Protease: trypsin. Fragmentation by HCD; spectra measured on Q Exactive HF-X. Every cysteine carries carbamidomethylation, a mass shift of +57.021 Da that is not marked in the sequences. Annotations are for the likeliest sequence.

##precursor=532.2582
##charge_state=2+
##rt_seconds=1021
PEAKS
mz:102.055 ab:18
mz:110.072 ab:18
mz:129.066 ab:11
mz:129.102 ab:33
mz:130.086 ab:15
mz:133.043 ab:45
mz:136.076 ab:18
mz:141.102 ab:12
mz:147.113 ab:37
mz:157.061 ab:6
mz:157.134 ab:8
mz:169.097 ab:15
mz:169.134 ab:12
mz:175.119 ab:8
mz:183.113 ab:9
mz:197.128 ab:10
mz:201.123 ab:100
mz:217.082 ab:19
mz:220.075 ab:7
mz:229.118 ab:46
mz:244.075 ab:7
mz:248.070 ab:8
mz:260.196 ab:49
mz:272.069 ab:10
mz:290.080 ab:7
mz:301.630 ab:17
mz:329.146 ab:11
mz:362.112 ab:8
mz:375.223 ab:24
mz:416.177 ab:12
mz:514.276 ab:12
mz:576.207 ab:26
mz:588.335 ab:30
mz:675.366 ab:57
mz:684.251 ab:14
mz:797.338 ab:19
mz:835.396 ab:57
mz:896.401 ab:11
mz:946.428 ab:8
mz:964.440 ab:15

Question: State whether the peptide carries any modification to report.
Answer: None to report.

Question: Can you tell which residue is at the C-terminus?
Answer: The residue is lysine (K).

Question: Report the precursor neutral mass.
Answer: First m/z − 1.00728, then × 2: 1062.502 Da.

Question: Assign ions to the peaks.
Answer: 102.055 (imm. E) | 129.102 (y1-H2O) | 130.086 (y1-NH3) | 133.043 (imm. C(cam)) | 147.113 (y1) | 201.123 (a2) | 220.075 (CS-CO internal) | 229.118 (b2) | 248.070 (CS internal) | 260.196 (y2) | 272.069 (EC-H2O internal) | 290.080 (EC internal) | 329.146 (GGVD internal) | 362.112 (CSGG internal) | 375.223 (y3) | 588.335 (y6) | 675.366 (y7) | 835.396 (y8) | 946.428 (y9-H2O) | 964.440 (y9)

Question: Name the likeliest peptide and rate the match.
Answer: VECSGGVDIK [high]